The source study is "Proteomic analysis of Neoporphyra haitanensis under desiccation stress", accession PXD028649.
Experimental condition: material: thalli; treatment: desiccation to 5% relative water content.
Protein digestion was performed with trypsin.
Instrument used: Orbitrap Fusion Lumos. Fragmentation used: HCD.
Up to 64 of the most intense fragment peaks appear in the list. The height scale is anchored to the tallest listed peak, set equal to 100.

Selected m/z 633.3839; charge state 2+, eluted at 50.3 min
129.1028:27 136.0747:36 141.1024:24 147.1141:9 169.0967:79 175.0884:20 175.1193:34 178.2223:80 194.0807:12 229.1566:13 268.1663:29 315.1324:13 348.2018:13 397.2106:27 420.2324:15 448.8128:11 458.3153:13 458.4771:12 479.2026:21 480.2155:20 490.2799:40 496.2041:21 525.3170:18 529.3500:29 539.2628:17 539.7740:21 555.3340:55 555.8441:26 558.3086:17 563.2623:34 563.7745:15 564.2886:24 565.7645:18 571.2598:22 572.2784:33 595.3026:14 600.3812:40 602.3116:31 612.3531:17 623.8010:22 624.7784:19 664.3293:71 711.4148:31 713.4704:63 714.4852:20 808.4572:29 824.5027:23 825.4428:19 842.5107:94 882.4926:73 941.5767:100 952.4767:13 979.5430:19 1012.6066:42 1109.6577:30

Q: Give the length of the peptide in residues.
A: The peptide is 13 residues long.

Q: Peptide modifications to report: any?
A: None to report.

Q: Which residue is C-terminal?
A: R, that is, arginine.

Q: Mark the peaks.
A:
a2: 129.1028
y1: 175.1193
internal VPA: 268.1663
internal PAVE: 397.2106
y4: 458.3153
y5: 529.3500
y11++: 555.3340
y6: 600.3812
y7: 713.4704
b9: 808.4572
y8-H2O: 824.5027
y8: 842.5107
y9: 941.5767
y10: 1012.6066
y11: 1109.6577

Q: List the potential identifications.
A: GVPAVELAAVAIR
Est. probability: 0.99
Could also be: none